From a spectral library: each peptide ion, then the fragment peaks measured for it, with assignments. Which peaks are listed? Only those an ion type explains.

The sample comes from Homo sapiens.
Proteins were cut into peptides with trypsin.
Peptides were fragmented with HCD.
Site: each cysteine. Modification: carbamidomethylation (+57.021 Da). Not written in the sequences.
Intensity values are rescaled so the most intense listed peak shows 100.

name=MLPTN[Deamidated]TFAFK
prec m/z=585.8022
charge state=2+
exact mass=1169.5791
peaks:
120.082 ... 10 immonium F
147.114 ... 7 y1+
171.114 ... 11 int. PT-CO
199.110 ... 9 int. PT
217.138 ... 100 a2+
245.132 ... 10 b2+
294.182 ... 9 y2+
463.737 ... 77 y8++
728.367 ... 36 y6+
829.417 ... 36 y7+
926.468 ... 81 y8+
END
Probability: 99%

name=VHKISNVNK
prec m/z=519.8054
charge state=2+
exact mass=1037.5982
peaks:
110.072 ... 100 immonium H
129.102 ... 56 y1-H2O+
130.086 ... 11 y1-NH3+
147.113 ... 21 y1+
209.138 ... 18 a2+
237.134 ... 65 b2+
261.156 ... 15 y2+
470.272 ... 36 y8++
478.317 ... 6 b4+
511.297 ... 11 p-NH3++
561.299 ... 11 y5+
674.383 ... 21 y6+
802.479 ... 39 y7+
END
Probability: 99%

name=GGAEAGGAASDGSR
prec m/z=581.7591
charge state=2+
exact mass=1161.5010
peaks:
101.072 ... 2 int. GA-CO
102.055 ... 8 immonium E
112.087 ... 5 immonium R-NH3
115.051 ... 4 b2+
129.066 ... 5 int. GA
158.092 ... 4 a3+
173.092 ... 5 int. AE-CO
175.119 ... 12 y1+
183.076 ... 3 int. AE-H2O
186.087 ... 34 b3+
201.087 ... 19 int. AE
257.124 ... 8 int. AGGA
258.108 ... 4 int. GAE
272.125 ... 6 int. AEA
287.134 ... 8 a4+
297.120 ... 16 b4-H2O+
315.130 ... 14 b4+
319.172 ... 32 y3+
358.171 ... 5 a5+
368.157 ... 6 b5-H2O+
386.168 ... 6 b5+
425.180 ... 3 b6-H2O+
434.202 ... 4 y4+
482.198 ... 2 b7-H2O+
521.232 ... 17 y5+
572.758 ... 6 p-H2O++
592.269 ... 30 y6+
663.306 ... 12 y7+
720.328 ... 30 y8+
777.349 ... 100 y9+
830.373 ... 2 y10-H2O+
848.386 ... 61 y10+
959.423 ... 4 y11-H2O+
977.436 ... 7 y11+
END
Probability: 99%

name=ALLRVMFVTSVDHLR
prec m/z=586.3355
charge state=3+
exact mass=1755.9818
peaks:
110.072 ... 15 immonium H
120.081 ... 56 immonium F
157.134 ... 20 a2+
173.129 ... 24 int. VT-CO
175.119 ... 32 y1+
185.129 ... 16 b2+
201.124 ... 21 int. VT
213.135 ... 7 y3++
270.647 ... 6 y4++
288.205 ... 6 y2+
342.716 ... 6 b6++
363.700 ... 21 y6++
405.220 ... 5 y7-H2O++
414.223 ... 22 y7++
425.263 ... 49 y3+
463.760 ... 7 y8++
540.290 ... 59 y4+
553.381 ... 11 b5+
639.358 ... 31 y5+
684.424 ... 43 b6+
708.381 ... 5 y6-H2O+
726.392 ... 83 y6+
786.943 ... 15 y13++
803.501 ... 20 a7+
809.429 ... 14 y7-H2O+
827.440 ... 100 y7+
831.495 ... 98 b7+
902.570 ... 19 a8+
926.502 ... 15 y8+
930.565 ... 43 b8+
1031.620 ... 5 b9+
END
Probability: 99%

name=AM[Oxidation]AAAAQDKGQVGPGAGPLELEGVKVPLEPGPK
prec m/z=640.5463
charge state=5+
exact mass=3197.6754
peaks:
129.103 ... 20 y1-H2O+
155.082 ... 21 b2-CH4SO+
183.150 ... 13 int. PL-CO
211.145 ... 8 int. PL
212.104 ... 7 int. GPG
214.120 ... 4 int. AAA
219.081 ... 22 b2+
226.120 ... 12 b3-CH4SO+
226.156 ... 7 y2-H2O+
243.134 ... 5 int. LE
244.167 ... 11 y2+
283.142 ... 8 int. GPGA
285.158 ... 4 int. GQV
290.119 ... 22 b3+
301.189 ... 6 y3+
340.191 ... 12 int. PLE
361.156 ... 14 b4+
368.195 ... 10 b5-CH4SO+
369.216 ... 12 y7++
380.233 ... 6 y4-H2O+
384.263 ... 5 int. GVKV
398.242 ... 100 y4+
432.193 ... 15 b5+
439.232 ... 10 b6-CH4SO+
453.276 ... 5 int. PLEL
503.233 ... 10 b6+
509.275 ... 5 y5-H2O+
527.284 ... 5 y5+
530.251 ... 12 b11++
560.844 ... 5 y11++
568.001 ... 7 y16+++
608.296 ... 9 b13++
625.368 ... 4 y12++
662.047 ... 9 y20+++
681.907 ... 10 y13++
685.331 ... 4 b15++
737.424 ... 85 y7+
746.431 ... 12 y14++
802.972 ... 9 y15++
836.493 ... 21 y8+
851.500 ... 21 y16++
880.009 ... 18 y17++
915.530 ... 6 y18++
944.039 ... 10 y19++
964.590 ... 19 y9+
992.565 ... 8 y20++
1120.682 ... 10 y11+
1249.721 ... 4 y12+
1362.799 ... 4 y13+
END
Probability: 99%